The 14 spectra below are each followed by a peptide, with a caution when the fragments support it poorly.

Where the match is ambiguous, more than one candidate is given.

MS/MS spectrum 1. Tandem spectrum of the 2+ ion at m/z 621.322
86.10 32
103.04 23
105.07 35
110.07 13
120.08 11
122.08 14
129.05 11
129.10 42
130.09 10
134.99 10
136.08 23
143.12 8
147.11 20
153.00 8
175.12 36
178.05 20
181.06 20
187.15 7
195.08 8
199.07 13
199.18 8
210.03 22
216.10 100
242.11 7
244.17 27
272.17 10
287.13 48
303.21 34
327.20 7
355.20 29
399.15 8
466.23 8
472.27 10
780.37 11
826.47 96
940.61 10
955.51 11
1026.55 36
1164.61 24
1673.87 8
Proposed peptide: SQAEPSGIVEPK, near certain
Modified residues: none
Bond coverage: 6 of 11
Fragment matches:
86.10 32 Imm-L/I
103.04 23 n/a
105.07 35 n/a
110.07 13 n/a
120.08 11 n/a
122.08 14 n/a
129.05 11 n/a
129.10 42 y1-H2O
130.09 10 y1-NH3
134.99 10 n/a
136.08 23 n/a
143.12 8 n/a
147.11 20 y1
153.00 8 n/a
175.12 36 n/a
178.05 20 n/a
181.06 20 n/a
187.15 7 n/a
195.08 8 n/a
199.07 13 b2-NH3
199.18 8 n/a
210.03 22 n/a
216.10 100 b2
242.11 7 PSG internal
244.17 27 y2
272.17 10 n/a
287.13 48 b3
303.21 34 n/a
327.20 7 n/a
355.20 29 y3-H2O
399.15 8 b4-NH3
466.23 8 n/a
472.27 10 y4
780.37 11 n/a
826.47 96 y8
940.61 10 n/a
955.51 11 y9
1026.55 36 y10
1164.61 24 n/a
1673.87 8 n/a

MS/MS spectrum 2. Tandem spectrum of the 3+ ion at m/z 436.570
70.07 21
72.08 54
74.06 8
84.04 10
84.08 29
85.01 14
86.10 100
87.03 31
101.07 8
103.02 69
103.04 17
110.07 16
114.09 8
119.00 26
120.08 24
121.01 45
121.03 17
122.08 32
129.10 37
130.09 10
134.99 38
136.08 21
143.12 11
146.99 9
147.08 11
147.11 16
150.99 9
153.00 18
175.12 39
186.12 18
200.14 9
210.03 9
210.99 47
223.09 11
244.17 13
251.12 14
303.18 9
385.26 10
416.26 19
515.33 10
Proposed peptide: TTKEDFAVIQR, very likely
Modified residues: none
Bond coverage: 4 of 10
Fragment matches:
70.07 21 n/a
72.08 54 Imm-V
74.06 8 a1
84.04 10 Imm-E-H2O
84.08 29 Imm-K-NH3
85.01 14 n/a
86.10 100 Imm-L/I
87.03 31 n/a
101.07 8 Imm-Q
103.02 69 n/a
103.04 17 n/a
110.07 16 n/a
114.09 8 n/a
119.00 26 n/a
120.08 24 Imm-F
121.01 45 n/a
121.03 17 n/a
122.08 32 n/a
129.10 37 n/a
130.09 10 n/a
134.99 38 n/a
136.08 21 n/a
143.12 11 n/a
146.99 9 n/a
147.08 11 n/a
147.11 16 n/a
150.99 9 n/a
153.00 18 n/a
175.12 39 y1
186.12 18 n/a
200.14 9 n/a
210.03 9 n/a
210.99 47 n/a
223.09 11 n/a
244.17 13 n/a
251.12 14 n/a
303.18 9 y2
385.26 10 n/a
416.26 19 y3
515.33 10 y4

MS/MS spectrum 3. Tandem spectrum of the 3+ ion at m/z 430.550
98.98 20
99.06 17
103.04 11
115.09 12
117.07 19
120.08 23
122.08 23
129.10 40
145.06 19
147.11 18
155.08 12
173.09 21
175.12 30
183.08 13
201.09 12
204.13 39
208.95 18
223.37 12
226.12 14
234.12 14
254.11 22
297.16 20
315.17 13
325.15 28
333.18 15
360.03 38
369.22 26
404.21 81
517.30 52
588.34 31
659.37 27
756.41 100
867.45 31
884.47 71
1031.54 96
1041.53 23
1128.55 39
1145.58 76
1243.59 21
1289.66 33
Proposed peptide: GSNFQGSSRPPR, near certain
Modified residues: none
Bond coverage: 6 of 11
Fragment matches:
98.98 20 n/a
99.06 17 n/a
103.04 11 n/a
115.09 12 n/a
117.07 19 a2
120.08 23 Imm-F
122.08 23 n/a
129.10 40 n/a
145.06 19 b2
147.11 18 n/a
155.08 12 n/a
173.09 21 n/a
175.12 30 y1
183.08 13 n/a
201.09 12 n/a
204.13 39 n/a
208.95 18 n/a
223.37 12 n/a
226.12 14 n/a
234.12 14 n/a
254.11 22 n/a
297.16 20 n/a
315.17 13 n/a
325.15 28 n/a
333.18 15 n/a
360.03 38 n/a
369.22 26 y3
404.21 81 n/a
517.30 52 n/a
588.34 31 n/a
659.37 27 n/a
756.41 100 y7
867.45 31 y8-NH3
884.47 71 y8
1031.54 96 y9
1041.53 23 n/a
1128.55 39 y10-NH3
1145.58 76 y10
1243.59 21 n/a
1289.66 33 n/a

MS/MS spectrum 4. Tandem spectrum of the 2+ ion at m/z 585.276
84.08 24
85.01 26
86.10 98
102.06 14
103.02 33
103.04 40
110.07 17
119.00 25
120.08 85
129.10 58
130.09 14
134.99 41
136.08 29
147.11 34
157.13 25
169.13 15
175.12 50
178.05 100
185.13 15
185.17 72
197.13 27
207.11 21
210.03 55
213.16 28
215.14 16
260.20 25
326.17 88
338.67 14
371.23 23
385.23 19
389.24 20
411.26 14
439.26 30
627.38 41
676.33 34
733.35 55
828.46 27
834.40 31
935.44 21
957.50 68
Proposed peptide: FSTTGPC(cam)MLR, near certain
Modified residues: carbamidomethylation on C7
Bond coverage: 5 of 9
Fragment matches:
84.08 24 n/a
85.01 26 n/a
86.10 98 Imm-L/I
102.06 14 n/a
103.02 33 n/a
103.04 40 n/a
110.07 17 n/a
119.00 25 n/a
120.08 85 Imm-F
129.10 58 n/a
130.09 14 n/a
134.99 41 n/a
136.08 29 n/a
147.11 34 n/a
157.13 25 n/a
169.13 15 n/a
175.12 50 y1
178.05 100 n/a
185.13 15 n/a
185.17 72 n/a
197.13 27 n/a
207.11 21 a2
210.03 55 n/a
213.16 28 n/a
215.14 16 n/a
260.20 25 n/a
326.17 88 n/a
338.67 14 y5(2+)
371.23 23 n/a
385.23 19 n/a
389.24 20 n/a
411.26 14 n/a
439.26 30 n/a
627.38 41 n/a
676.33 34 y5
733.35 55 y6
828.46 27 n/a
834.40 31 y7
935.44 21 y8
957.50 68 n/a

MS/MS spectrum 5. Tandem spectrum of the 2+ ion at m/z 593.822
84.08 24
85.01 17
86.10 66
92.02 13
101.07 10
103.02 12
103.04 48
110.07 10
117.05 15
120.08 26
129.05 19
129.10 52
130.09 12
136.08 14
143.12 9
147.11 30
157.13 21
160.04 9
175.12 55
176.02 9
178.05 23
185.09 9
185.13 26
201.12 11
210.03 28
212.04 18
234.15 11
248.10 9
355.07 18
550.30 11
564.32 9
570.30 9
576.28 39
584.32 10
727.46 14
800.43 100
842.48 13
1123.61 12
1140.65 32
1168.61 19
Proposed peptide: IATTPEAQISR, very likely
Modified residues: none
Bond coverage: 3 of 10
Fragment matches:
84.08 24 n/a
85.01 17 n/a
86.10 66 Imm-L/I
92.02 13 n/a
101.07 10 Imm-Q
103.02 12 n/a
103.04 48 n/a
110.07 10 n/a
117.05 15 n/a
120.08 26 n/a
129.05 19 n/a
129.10 52 n/a
130.09 12 n/a
136.08 14 n/a
143.12 9 n/a
147.11 30 n/a
157.13 21 a2
160.04 9 n/a
175.12 55 y1
176.02 9 n/a
178.05 23 n/a
185.09 9 n/a
185.13 26 b2
201.12 11 n/a
210.03 28 n/a
212.04 18 n/a
234.15 11 n/a
248.10 9 n/a
355.07 18 n/a
550.30 11 n/a
564.32 9 n/a
570.30 9 n/a
576.28 39 n/a
584.32 10 n/a
727.46 14 n/a
800.43 100 y7
842.48 13 n/a
1123.61 12 n/a
1140.65 32 n/a
1168.61 19 n/a

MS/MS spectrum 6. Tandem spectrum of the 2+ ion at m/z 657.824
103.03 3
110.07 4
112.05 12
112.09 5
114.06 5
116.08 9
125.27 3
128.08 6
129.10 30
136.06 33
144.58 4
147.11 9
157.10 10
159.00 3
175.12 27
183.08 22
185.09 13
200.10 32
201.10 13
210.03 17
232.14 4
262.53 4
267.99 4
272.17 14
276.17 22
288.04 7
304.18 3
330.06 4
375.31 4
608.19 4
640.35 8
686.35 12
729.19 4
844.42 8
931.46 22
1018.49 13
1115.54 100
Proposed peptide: AQPSSGTTNAQPR, near certain
Modified residues: none
Bond coverage: 7 of 12
Fragment matches:
103.03 3 n/a
110.07 4 n/a
112.05 12 n/a
112.09 5 Imm-R-NH3
114.06 5 n/a
116.08 9 n/a
125.27 3 n/a
128.08 6 n/a
129.10 30 n/a
136.06 33 n/a
144.58 4 n/a
147.11 9 n/a
157.10 10 PS-CO internal
159.00 3 n/a
175.12 27 y1
183.08 22 b2-NH3
185.09 13 PS internal
200.10 32 b2
201.10 13 n/a
210.03 17 n/a
232.14 4 n/a
262.53 4 n/a
267.99 4 n/a
272.17 14 y2
276.17 22 n/a
288.04 7 n/a
304.18 3 n/a
330.06 4 n/a
375.31 4 n/a
608.19 4 n/a
640.35 8 n/a
686.35 12 y6
729.19 4 n/a
844.42 8 y8
931.46 22 y9
1018.49 13 y10
1115.54 100 y11

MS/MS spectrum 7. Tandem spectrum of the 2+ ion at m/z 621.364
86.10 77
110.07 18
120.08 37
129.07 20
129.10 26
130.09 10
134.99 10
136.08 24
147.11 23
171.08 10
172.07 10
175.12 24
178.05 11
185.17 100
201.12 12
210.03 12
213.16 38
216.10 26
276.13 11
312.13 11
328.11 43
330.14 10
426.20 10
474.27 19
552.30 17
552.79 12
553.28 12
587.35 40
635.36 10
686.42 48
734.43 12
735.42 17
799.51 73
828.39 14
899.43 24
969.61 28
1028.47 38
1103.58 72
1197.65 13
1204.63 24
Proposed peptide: NGTGIIVITPTR, near certain
Modified residues: none
Bond coverage: 8 of 11
Fragment matches:
86.10 77 Imm-L/I
110.07 18 n/a
120.08 37 n/a
129.07 20 n/a
129.10 26 n/a
130.09 10 n/a
134.99 10 n/a
136.08 24 n/a
147.11 23 n/a
171.08 10 n/a
172.07 10 b2
175.12 24 y1
178.05 11 n/a
185.17 100 n/a
201.12 12 n/a
210.03 12 n/a
213.16 38 n/a
216.10 26 GTG internal
276.13 11 n/a
312.13 11 b4-H2O
328.11 43 n/a
330.14 10 b4
426.20 10 b5-NH3
474.27 19 y4
552.30 17 n/a
552.79 12 n/a
553.28 12 n/a
587.35 40 y5
635.36 10 n/a
686.42 48 y6
734.43 12 n/a
735.42 17 n/a
799.51 73 y7
828.39 14 n/a
899.43 24 n/a
969.61 28 y9
1028.47 38 n/a
1103.58 72 n/a
1197.65 13 n/a
1204.63 24 n/a

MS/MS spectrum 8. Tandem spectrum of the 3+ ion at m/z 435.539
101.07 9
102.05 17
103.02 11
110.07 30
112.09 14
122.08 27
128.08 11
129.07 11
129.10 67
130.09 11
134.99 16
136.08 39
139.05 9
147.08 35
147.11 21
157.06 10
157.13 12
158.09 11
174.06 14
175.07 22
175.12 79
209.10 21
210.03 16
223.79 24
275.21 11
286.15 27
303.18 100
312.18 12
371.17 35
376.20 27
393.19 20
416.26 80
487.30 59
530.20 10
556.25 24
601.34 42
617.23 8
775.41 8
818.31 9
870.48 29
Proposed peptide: SSAHM(ox)SSNAIQR, near certain
Modified residues: oxidation on M5
Bond coverage: 8 of 11
Fragment matches:
101.07 9 Imm-Q
102.05 17 n/a
103.02 11 n/a
110.07 30 Imm-H
112.09 14 Imm-R-NH3
122.08 27 n/a
128.08 11 n/a
129.07 11 n/a
129.10 67 n/a
130.09 11 n/a
134.99 16 n/a
136.08 39 n/a
139.05 9 n/a
147.08 35 a2
147.11 21 n/a
157.06 10 b2-H2O
157.13 12 n/a
158.09 11 y1-NH3
174.06 14 n/a
175.07 22 b2
175.12 79 y1
209.10 21 AH internal
210.03 16 n/a
223.79 24 n/a
275.21 11 n/a
286.15 27 y2-NH3
303.18 100 y2
312.18 12 n/a
371.17 35 n/a
376.20 27 n/a
393.19 20 n/a
416.26 80 y3
487.30 59 y4
530.20 10 b5
556.25 24 n/a
601.34 42 y5
617.23 8 b6
775.41 8 n/a
818.31 9 b8
870.48 29 n/a

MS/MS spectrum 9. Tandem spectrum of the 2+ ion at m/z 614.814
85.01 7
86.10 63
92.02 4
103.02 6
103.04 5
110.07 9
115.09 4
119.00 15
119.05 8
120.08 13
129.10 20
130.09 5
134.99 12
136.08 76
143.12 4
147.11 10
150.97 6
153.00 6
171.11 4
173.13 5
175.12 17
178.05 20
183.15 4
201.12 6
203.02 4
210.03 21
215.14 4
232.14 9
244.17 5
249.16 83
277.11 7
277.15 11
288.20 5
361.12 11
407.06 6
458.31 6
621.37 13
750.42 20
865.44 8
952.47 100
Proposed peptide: YISDEYLIGR, near certain
Modified residues: none
Bond coverage: 7 of 9
Fragment matches:
85.01 7 n/a
86.10 63 Imm-L/I
92.02 4 n/a
103.02 6 n/a
103.04 5 n/a
110.07 9 n/a
115.09 4 n/a
119.00 15 n/a
119.05 8 n/a
120.08 13 n/a
129.10 20 n/a
130.09 5 n/a
134.99 12 n/a
136.08 76 Imm-Y
143.12 4 IG-CO internal
147.11 10 n/a
150.97 6 n/a
153.00 6 n/a
171.11 4 IG internal
173.13 5 IS-CO internal
175.12 17 y1
178.05 20 n/a
183.15 4 n/a
201.12 6 IS internal
203.02 4 n/a
210.03 21 n/a
215.14 4 n/a
232.14 9 y2
244.17 5 n/a
249.16 83 a2
277.11 7 n/a
277.15 11 b2
288.20 5 n/a
361.12 11 n/a
407.06 6 n/a
458.31 6 y4
621.37 13 y5
750.42 20 y6
865.44 8 y7
952.47 100 y8

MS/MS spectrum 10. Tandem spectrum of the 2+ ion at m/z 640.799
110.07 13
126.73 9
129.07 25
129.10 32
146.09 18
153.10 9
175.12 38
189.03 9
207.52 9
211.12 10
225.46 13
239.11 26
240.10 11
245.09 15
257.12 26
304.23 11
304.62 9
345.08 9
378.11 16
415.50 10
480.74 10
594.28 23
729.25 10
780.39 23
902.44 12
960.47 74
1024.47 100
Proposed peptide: QQPM(ox)SVGSTSSR, very likely
Modified residues: oxidation on M4
Bond coverage: 4 of 11
Fragment matches:
110.07 13 n/a
126.73 9 n/a
129.07 25 n/a
129.10 32 n/a
146.09 18 n/a
153.10 9 n/a
175.12 38 y1
189.03 9 n/a
207.52 9 n/a
211.12 10 n/a
225.46 13 n/a
239.11 26 b2-H2O
240.10 11 b2-NH3
245.09 15 PM(ox) internal
257.12 26 b2
304.23 11 n/a
304.62 9 n/a
345.08 9 n/a
378.11 16 n/a
415.50 10 n/a
480.74 10 n/a
594.28 23 y6
729.25 10 n/a
780.39 23 y8
902.44 12 n/a
960.47 74 y10-CH4SO
1024.47 100 y10

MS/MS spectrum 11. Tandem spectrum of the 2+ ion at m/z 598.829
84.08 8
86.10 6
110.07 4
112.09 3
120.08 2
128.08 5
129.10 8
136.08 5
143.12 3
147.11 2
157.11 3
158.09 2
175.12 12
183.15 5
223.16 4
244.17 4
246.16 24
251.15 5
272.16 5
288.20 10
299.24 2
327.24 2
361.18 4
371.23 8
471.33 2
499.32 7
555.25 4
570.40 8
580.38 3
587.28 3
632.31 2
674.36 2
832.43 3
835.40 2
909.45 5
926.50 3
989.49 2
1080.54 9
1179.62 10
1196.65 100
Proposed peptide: RNPNGLQELR, very likely
Modified residues: none
Bond coverage: 3 of 9
Fragment matches:
84.08 8 n/a
86.10 6 Imm-L/I
110.07 4 n/a
112.09 3 Imm-R-NH3
120.08 2 n/a
128.08 5 n/a
129.10 8 n/a
136.08 5 n/a
143.12 3 n/a
147.11 2 n/a
157.11 3 y1-H2O
158.09 2 y1-NH3
175.12 12 y1
183.15 5 n/a
223.16 4 n/a
244.17 4 n/a
246.16 24 n/a
251.15 5 n/a
272.16 5 n/a
288.20 10 y2
299.24 2 n/a
327.24 2 n/a
361.18 4 n/a
371.23 8 n/a
471.33 2 n/a
499.32 7 n/a
555.25 4 n/a
570.40 8 n/a
580.38 3 n/a
587.28 3 n/a
632.31 2 n/a
674.36 2 n/a
832.43 3 n/a
835.40 2 n/a
909.45 5 b8
926.50 3 y8
989.49 2 n/a
1080.54 9 n/a
1179.62 10 n/a
1196.65 100 prec

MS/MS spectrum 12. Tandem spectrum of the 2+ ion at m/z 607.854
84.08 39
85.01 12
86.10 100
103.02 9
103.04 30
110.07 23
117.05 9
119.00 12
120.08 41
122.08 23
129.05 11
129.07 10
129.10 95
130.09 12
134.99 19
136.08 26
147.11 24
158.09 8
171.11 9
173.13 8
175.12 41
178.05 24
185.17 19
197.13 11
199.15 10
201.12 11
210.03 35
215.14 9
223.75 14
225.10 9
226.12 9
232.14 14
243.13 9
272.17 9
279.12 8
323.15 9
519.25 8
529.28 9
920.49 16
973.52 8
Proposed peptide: KLEVLLDQEK, very likely
Modified residues: none
Bond coverage: 3 of 9
Fragment matches:
84.08 39 Imm-K-NH3
85.01 12 n/a
86.10 100 Imm-L/I
103.02 9 n/a
103.04 30 n/a
110.07 23 n/a
117.05 9 n/a
119.00 12 n/a
120.08 41 n/a
122.08 23 n/a
129.05 11 n/a
129.07 10 n/a
129.10 95 y1-H2O
130.09 12 y1-NH3
134.99 19 n/a
136.08 26 n/a
147.11 24 y1
158.09 8 n/a
171.11 9 n/a
173.13 8 n/a
175.12 41 n/a
178.05 24 n/a
185.17 19 n/a
197.13 11 n/a
199.15 10 n/a
201.12 11 n/a
210.03 35 n/a
215.14 9 n/a
223.75 14 n/a
225.10 9 n/a
226.12 9 n/a
232.14 14 n/a
243.13 9 n/a
272.17 9 n/a
279.12 8 n/a
323.15 9 n/a
519.25 8 y4
529.28 9 n/a
920.49 16 n/a
973.52 8 y8

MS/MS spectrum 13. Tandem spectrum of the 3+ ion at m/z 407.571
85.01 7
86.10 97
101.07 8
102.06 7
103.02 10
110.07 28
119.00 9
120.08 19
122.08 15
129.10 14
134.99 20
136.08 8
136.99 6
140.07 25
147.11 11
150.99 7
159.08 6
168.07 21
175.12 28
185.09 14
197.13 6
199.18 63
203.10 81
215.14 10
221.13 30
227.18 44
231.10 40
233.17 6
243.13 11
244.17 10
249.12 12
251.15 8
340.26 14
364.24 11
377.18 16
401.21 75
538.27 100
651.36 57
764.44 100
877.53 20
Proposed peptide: TELILLHPER, near certain
Modified residues: none
Bond coverage: 7 of 9
Fragment matches:
85.01 7 n/a
86.10 97 Imm-L/I
101.07 8 n/a
102.06 7 Imm-E
103.02 10 n/a
110.07 28 Imm-H
119.00 9 n/a
120.08 19 n/a
122.08 15 n/a
129.10 14 n/a
134.99 20 n/a
136.08 8 n/a
136.99 6 n/a
140.07 25 n/a
147.11 11 n/a
150.99 7 n/a
159.08 6 n/a
168.07 21 n/a
175.12 28 y1
185.09 14 n/a
197.13 6 n/a
199.18 63 LI-CO internal
203.10 81 a2
215.14 10 EL-CO internal
221.13 30 n/a
227.18 44 LI internal
231.10 40 b2
233.17 6 n/a
243.13 11 EL internal
244.17 10 n/a
249.12 12 n/a
251.15 8 LH internal
340.26 14 LIL internal
364.24 11 LLH internal
377.18 16 n/a
401.21 75 y3
538.27 100 y4
651.36 57 y5
764.44 100 y6
877.53 20 y7

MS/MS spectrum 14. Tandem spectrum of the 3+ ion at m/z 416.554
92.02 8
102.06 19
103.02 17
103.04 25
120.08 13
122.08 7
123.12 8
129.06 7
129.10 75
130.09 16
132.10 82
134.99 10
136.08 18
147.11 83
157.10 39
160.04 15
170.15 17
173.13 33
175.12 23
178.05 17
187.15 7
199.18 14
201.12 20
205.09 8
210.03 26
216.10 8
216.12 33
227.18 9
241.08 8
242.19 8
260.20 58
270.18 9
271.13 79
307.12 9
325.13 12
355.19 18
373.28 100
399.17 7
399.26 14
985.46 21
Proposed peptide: unidentified

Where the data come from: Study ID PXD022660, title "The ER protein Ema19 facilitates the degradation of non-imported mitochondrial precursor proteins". The study's record names Chlamydomonas reinhardtii and Saccharomyces cerevisiae. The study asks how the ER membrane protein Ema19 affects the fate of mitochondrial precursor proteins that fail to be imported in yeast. The digestion used trypsin. Source instrument: Q Exactive HF. These are deconvoluted peaks, so an ion of higher charge, the precursor included, can appear at its 1+ m/z.